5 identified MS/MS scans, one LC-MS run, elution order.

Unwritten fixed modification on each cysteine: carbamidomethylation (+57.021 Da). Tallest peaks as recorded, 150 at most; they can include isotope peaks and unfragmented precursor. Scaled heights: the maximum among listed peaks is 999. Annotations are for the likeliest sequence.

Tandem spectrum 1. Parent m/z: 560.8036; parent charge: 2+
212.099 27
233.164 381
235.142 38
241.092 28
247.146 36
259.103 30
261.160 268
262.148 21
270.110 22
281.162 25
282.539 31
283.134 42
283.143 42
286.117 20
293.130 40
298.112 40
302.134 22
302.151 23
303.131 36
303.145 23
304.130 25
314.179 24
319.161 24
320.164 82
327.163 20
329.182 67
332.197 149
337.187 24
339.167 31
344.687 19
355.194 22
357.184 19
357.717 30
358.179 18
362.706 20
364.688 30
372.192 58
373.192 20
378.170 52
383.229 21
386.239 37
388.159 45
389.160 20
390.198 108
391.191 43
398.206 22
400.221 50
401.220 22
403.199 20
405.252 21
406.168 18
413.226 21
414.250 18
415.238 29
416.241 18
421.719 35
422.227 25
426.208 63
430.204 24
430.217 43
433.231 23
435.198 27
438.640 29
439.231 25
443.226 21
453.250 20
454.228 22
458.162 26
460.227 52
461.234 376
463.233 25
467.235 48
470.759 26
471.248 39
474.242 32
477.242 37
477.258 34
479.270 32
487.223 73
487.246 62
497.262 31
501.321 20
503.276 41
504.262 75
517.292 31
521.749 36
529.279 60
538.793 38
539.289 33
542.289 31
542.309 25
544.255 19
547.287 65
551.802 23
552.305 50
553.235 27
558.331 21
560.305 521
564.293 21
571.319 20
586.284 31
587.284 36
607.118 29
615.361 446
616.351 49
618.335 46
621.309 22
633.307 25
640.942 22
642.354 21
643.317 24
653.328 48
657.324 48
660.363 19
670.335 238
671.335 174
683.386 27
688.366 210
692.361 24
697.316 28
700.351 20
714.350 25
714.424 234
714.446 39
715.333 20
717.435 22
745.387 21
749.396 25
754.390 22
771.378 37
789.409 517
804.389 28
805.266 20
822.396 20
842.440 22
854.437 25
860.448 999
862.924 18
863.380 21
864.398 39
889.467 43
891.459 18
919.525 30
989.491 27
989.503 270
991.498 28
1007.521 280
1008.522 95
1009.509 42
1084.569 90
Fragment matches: y3+ (319.161), y4+ (390.198), y5+ (461.234), y7+ (688.366), y7++ (344.687), y8+ (789.409), y9+ (860.448), y10+ (1007.521), y10++ (504.262), b2+ (261.160), b3+ (332.197), y3-NH3+ (302.134), y4-H2O+ (372.192), y5-H2O+ (443.226), y6-H2O+ (542.289), y9-H2O+ (842.440), y9-H2O++ (421.719), y10-H2O+ (989.503), b4-H2O+ (415.238), b6-H2O+ (642.354), a2+ (233.164), prec-H2O++ (551.802), internal TQV (329.182), internal ATQV (400.221), y4-H2O+ 13C (373.192), internal ATQV 13C (401.220), y10+ 13C (1008.522)
Proposed peptide: IFATQVAADGK, 99%
Stretches of unproven order: Q5-V6, D9-K11

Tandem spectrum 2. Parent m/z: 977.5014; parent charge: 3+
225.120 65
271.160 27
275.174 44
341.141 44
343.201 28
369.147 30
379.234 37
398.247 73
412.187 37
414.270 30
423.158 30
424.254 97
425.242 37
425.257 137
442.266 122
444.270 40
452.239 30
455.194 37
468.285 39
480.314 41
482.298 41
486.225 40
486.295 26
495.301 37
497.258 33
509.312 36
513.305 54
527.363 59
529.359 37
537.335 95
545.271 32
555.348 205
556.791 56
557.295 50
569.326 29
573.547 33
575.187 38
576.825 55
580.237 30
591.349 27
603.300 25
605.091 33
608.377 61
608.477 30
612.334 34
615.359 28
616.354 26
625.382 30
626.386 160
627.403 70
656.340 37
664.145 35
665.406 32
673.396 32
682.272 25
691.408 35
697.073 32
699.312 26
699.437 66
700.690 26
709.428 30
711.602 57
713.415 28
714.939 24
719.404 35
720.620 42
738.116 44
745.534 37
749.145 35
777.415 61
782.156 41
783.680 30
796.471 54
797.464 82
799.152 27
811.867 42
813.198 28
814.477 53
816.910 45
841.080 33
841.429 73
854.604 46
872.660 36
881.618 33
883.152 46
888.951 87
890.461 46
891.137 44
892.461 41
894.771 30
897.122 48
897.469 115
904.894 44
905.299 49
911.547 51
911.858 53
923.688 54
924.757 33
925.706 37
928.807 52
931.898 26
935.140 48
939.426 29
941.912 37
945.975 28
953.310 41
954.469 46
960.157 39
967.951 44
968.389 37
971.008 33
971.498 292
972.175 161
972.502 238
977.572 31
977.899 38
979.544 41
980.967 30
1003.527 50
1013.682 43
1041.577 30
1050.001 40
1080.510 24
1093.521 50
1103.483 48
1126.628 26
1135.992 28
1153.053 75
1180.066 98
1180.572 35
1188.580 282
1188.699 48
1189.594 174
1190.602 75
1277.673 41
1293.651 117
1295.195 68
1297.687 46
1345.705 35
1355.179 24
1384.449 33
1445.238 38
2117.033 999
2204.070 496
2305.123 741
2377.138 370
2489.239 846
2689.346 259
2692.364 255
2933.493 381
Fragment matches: y3+ (275.174), y11++ (556.791), y18++ (888.951), y19++ (945.975), y21+ (2117.033), y22+ (2204.070), y23+ (2305.123), y23++ (1153.053), y24++ (1188.580), y25+ (2489.239), y27+ (2689.346), y27+++ (897.122), b3+ (343.201), b4+ (442.266), b5+ (555.348), b6+ (626.386), b8+ (814.477), y22-H2O++ (1093.521), y24-NH3++ (1180.066), b2-NH3+ (225.120), b4-H2O+ (424.254), b4-NH3+ (425.242), b5-H2O+ (537.335), b6-H2O+ (608.377), b7-H2O+ (709.428), b27-H2O++ (1355.179), a4+ (414.270), prec-H2O+++ (971.498), internal IRPQ (495.301), y11++ 13C (557.295), y24-NH3++ 13C (1180.572)
Proposed peptide: LQTVIATSPENPAGDPNIRPQQAGEAAGK, 90%
Stretches of unproven order: L1-Q2, P9-E10, P12-I18, R19-A26, A27-K29

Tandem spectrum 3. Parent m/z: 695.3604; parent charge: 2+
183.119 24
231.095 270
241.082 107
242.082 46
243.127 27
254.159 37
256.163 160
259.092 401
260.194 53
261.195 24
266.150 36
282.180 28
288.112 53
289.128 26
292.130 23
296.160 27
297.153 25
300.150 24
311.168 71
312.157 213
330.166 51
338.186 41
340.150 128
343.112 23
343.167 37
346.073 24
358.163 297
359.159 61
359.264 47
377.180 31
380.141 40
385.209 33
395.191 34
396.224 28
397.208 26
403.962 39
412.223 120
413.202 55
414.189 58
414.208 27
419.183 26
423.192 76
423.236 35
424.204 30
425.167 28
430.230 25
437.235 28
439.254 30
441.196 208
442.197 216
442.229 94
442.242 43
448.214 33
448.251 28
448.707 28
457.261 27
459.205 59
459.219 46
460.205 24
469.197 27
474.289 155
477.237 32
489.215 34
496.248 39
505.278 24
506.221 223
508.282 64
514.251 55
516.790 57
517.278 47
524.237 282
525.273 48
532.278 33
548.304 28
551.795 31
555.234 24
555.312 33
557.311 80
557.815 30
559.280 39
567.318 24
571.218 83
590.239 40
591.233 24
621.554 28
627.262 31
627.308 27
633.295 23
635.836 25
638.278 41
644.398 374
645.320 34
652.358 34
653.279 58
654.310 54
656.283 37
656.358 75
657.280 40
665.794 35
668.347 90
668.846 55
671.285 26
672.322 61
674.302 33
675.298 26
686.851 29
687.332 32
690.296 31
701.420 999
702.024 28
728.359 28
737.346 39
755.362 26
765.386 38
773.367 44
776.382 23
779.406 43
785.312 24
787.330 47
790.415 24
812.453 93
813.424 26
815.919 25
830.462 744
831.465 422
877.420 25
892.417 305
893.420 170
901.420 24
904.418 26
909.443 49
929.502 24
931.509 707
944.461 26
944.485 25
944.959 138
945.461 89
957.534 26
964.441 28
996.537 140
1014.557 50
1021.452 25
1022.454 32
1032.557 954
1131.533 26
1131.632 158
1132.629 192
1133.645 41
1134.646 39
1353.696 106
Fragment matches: y2+ (260.194), y3+ (359.264), y4+ (474.289), y6+ (644.398), y7+ (701.420), y8+ (830.462), y9+ (931.509), y10+ (1032.557), y11+ (1131.632), b2+ (259.092), b3+ (358.163), b4+ (459.205), y4-NH3+ (457.261), y8-H2O+ (812.453), y8-NH3+ (813.424), y10-H2O+ (1014.557), y11-H2O++ (557.311), b2-H2O+ (241.082), b3-H2O+ (340.150), b4-H2O+ (441.196), b6-H2O+ (671.285), a2+ (231.095), a3+ (330.166), prec-NH3++ (686.851), internal GLDV (385.209), b4+ 13C (460.205), y11-H2O++ 13C (557.815), y8+ 13C (831.465), y11+ 13C (1132.629)
Proposed peptide: EEVTTEGGLDVIK, 99%
Stretches of unproven order: G8-L9, I12-K13

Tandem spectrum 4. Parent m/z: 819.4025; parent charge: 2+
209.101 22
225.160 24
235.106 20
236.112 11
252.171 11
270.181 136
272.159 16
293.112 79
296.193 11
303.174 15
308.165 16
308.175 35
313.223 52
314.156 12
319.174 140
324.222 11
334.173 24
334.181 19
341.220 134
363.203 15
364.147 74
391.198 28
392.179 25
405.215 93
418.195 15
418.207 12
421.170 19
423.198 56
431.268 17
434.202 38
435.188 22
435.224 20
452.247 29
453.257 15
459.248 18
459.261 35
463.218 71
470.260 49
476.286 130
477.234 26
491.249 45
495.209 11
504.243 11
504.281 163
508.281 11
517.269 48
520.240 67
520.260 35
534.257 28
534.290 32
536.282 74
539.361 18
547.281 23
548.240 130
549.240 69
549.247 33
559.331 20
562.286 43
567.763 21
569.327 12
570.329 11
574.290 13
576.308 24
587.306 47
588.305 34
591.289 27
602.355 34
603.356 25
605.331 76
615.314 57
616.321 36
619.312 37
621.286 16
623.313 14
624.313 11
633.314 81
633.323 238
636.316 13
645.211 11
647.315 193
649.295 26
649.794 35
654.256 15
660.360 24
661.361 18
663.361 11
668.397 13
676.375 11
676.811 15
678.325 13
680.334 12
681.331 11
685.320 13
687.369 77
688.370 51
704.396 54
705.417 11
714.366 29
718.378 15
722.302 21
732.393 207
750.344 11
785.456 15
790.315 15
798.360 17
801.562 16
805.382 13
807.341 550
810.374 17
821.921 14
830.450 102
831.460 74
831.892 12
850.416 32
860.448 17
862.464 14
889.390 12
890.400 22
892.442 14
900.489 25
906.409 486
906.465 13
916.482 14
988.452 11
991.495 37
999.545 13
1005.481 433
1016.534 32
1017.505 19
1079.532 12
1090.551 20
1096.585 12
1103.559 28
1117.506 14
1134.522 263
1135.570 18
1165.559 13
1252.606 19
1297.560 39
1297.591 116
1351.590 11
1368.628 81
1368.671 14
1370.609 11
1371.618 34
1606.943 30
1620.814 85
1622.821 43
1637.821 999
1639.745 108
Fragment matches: y3+ (319.174), y4+ (434.202), y5+ (548.240), y6+ (647.315), y7+ (807.341), y8+ (906.409), y9+ (1005.481), y10+ (1134.522), y10++ (567.763), y11+ (1297.591), y11++ (649.295), y12+ (1368.628), b3+ (270.181), b4+ (341.220), b5+ (504.281), b6+ (633.323), b7+ (732.393), b9+ (991.495), b10+ (1090.551), y7-NH3+ (790.315), y8-NH3+ (889.390), y9-NH3+ (988.452), y10-NH3+ (1117.506), y12-NH3+ (1351.590), b3-H2O+ (252.171), b6-H2O+ (615.314), a4+ (313.223), a5+ (476.286), a6+ (605.331), a7+ (704.396), internal AY (235.106), internal YE (293.112), internal GVAY (391.198), internal YEV (392.179), internal VAYE (463.218), internal YEVV (491.249), y5+ 13C (549.240), y5+ 13C (549.247), b6-H2O+ 13C (616.321), y11++ 13C (649.794)
Proposed peptide: LGVAYEVVCVNDGSR, 99%
Stretches of unproven order: L1-V3, G13-R15
Probable co-eluting peptide: HAVDLSGVNSINWAR (2+), giving b4+ (423.198), b5+ (536.282), b6+ (623.313), b7+ (680.334), y9+ (1016.534), y10+ (1103.559)

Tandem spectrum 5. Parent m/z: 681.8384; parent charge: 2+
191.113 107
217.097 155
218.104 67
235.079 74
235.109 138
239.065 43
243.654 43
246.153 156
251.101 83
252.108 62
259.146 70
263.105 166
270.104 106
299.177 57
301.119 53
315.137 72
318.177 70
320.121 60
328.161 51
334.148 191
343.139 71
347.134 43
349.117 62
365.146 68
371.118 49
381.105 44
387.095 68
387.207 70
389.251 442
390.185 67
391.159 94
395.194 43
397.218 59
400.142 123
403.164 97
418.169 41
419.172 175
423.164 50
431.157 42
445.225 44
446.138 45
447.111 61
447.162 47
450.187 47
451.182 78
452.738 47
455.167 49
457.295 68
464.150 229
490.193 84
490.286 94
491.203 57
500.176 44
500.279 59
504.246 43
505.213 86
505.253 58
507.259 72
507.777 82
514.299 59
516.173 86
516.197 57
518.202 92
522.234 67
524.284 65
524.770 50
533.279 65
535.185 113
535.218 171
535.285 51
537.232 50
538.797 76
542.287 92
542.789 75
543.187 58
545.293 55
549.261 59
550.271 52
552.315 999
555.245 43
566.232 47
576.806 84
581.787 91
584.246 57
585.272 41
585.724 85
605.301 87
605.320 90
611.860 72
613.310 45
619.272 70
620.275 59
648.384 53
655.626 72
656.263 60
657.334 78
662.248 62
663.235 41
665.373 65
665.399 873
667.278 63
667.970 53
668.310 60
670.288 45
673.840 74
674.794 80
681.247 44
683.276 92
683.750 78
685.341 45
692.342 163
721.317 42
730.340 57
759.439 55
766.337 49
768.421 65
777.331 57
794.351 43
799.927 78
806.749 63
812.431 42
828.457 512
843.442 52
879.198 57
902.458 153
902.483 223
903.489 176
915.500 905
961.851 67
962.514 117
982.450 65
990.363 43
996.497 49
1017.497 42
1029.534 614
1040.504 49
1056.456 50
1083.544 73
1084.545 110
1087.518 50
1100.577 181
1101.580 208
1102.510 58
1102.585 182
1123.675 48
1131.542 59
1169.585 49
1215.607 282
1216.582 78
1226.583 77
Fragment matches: y3+ (389.251), y4+ (552.315), y5+ (665.399), y6+ (828.457), y7+ (915.500), y8+ (1029.534), y9+ (1100.577), y10+ (1215.607), b2+ (263.105), b5+ (535.218), b9+ (1087.518), y4-NH3+ (535.285), y5-NH3+ (648.384), y9-NH3+ (1083.544), y9-NH3++ (542.287), b4-NH3+ (431.157), b7-NH3+ (794.351), a2+ (235.109), internal NSY-H2O (347.134), internal NSY (365.146), y9-NH3++ 13C (542.789), y9+ 13C (1101.580), y9+ 13C2 (1102.585)
Proposed peptide: FDANSYLYITR, 99%
Stretches of unproven order: T10-R11

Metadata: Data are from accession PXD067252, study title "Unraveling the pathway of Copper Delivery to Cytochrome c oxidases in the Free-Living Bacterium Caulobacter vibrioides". The analysed material came from Caulobacter vibrioides NA1000. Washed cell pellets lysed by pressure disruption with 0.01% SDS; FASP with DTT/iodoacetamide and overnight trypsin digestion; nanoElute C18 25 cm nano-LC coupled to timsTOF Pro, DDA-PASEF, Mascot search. Digest: trypsin. MS used: timsTOF Pro.